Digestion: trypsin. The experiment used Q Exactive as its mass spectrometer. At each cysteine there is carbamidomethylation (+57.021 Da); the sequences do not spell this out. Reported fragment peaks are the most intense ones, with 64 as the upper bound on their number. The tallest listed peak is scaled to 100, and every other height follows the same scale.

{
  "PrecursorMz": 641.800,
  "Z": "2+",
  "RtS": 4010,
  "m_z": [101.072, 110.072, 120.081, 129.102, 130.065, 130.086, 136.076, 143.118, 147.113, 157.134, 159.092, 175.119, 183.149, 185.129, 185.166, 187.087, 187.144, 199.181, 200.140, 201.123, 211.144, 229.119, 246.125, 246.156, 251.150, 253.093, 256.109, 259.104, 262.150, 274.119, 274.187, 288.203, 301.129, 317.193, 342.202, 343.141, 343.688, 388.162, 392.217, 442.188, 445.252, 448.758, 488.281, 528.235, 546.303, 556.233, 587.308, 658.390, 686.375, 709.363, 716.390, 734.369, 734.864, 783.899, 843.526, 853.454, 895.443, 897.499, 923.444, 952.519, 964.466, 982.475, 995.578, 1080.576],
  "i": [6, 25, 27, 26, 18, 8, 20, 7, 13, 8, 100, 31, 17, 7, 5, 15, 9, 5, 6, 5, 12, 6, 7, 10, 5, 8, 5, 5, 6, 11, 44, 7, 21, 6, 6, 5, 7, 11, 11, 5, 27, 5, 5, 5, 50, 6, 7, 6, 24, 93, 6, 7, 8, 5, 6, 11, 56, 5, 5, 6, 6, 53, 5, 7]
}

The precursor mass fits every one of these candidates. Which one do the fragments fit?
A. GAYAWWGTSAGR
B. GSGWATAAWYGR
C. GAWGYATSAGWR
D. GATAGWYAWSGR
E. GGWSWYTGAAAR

Result: E, GGWSWYTGAAAR.

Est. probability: 99%
Peak annotations: y1 (175.119) | y2 (246.156) | y3 (317.193) | y5 (445.252) | y6 (546.303) | y7 (709.363) | y8 (895.443) | y9 (982.475) | b3 (301.129) | b4 (388.162) | y9-H2O (964.466) | b5-H2O (556.233) | internal WS-CO (246.125) | internal WS-H2O (256.109) | internal WS (274.119) | Y immonium (136.076) | W immonium (159.092)